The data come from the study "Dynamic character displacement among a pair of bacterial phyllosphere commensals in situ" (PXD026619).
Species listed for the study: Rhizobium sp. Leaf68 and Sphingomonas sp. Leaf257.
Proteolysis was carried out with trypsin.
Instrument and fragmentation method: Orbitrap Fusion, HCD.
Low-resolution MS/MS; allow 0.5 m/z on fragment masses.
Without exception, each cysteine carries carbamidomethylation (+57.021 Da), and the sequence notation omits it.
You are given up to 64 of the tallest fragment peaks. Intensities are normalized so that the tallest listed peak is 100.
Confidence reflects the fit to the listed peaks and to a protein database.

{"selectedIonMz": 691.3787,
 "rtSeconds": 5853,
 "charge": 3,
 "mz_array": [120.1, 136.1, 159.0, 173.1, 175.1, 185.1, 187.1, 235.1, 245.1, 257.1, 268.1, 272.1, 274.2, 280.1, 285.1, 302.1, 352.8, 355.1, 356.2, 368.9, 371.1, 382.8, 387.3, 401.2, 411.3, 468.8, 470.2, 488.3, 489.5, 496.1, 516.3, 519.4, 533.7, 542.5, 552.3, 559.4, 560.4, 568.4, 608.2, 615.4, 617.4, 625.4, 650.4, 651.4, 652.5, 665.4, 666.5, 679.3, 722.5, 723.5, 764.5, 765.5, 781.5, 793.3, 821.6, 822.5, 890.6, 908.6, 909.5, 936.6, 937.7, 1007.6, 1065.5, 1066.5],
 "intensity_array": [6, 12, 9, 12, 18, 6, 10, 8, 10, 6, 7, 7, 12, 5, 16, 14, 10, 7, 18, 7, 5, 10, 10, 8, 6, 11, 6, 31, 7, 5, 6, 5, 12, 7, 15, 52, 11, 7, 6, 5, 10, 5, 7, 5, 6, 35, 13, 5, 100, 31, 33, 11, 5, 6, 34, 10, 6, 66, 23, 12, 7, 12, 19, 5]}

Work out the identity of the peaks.
y1	175.1
y2	274.2
y3	387.3
y4	488.3
y5	559.4
y6	722.5
y7	821.6
y8	908.6
y9	1007.6
b2	285.1
b3	356.2
b5	552.3
b6	665.4
b7	764.5
b7²⁺	382.8
b9	936.6
b9²⁺	468.8
b10	1065.5
b10²⁺	533.7
y8-H2O	890.6
b12-H2O²⁺ or y11-H2O²⁺	617.4
imm. Y	136.1
y4 iso1	489.5
y5 iso1	560.4
b6 iso1	666.5
y6 iso1	723.5
b7 iso1	765.5
y7 iso1	822.5
y8 iso1	909.5
b9 iso1	937.7
b10 iso1	1066.5

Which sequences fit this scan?
#1 FHAPVLVGDEVSVYATLVR [0.99]

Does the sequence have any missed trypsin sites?
Count: 0.

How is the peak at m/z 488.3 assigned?
m/z 488.3: y4, the last 4 residues (TLVR), charge 1+.

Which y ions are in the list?
y1, y2, y3, y4, y5, y6, y7, y8 and y9.

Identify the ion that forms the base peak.
m/z 722.5, ion y6, the last 6 residues (YATLVR), charge 1+.